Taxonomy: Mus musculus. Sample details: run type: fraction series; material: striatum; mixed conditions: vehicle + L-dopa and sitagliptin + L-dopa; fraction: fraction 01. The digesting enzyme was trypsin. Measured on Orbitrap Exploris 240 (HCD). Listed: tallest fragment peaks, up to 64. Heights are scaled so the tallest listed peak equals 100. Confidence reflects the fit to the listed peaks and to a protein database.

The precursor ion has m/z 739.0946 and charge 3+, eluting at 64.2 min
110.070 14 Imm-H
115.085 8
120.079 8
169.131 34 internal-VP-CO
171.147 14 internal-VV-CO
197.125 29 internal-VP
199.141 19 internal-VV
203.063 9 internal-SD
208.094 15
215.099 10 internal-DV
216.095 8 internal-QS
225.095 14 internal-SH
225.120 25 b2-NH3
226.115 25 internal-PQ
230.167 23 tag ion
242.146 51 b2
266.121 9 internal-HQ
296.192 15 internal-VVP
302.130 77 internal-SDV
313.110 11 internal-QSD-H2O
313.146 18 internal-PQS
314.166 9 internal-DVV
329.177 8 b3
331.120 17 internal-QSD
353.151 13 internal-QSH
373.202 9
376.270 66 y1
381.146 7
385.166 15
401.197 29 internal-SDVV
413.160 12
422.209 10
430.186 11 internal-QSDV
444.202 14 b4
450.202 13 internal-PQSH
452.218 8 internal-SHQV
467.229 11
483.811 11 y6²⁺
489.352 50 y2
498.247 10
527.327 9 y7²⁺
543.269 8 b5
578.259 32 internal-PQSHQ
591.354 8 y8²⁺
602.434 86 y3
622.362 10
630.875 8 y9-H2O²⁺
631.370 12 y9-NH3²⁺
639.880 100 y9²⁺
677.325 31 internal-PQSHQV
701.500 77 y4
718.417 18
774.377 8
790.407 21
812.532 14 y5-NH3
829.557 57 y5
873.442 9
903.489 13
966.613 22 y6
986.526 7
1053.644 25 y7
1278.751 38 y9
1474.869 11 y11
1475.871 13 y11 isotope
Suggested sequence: LQSDVVVPVPQSHQVLIK[TMT6plex] - almost certain
Formula: C98[13C]4H172N25[15N]O28
Bonds covered: 14 of 17
From protein: Quinone oxidoreductase (Cryz, P47199)
Location: 24-41
Organism: Mus musculus
Precursor neutral mass: 2214.262 Da
Residues the ladder does not order: L1-Q2, P8-V9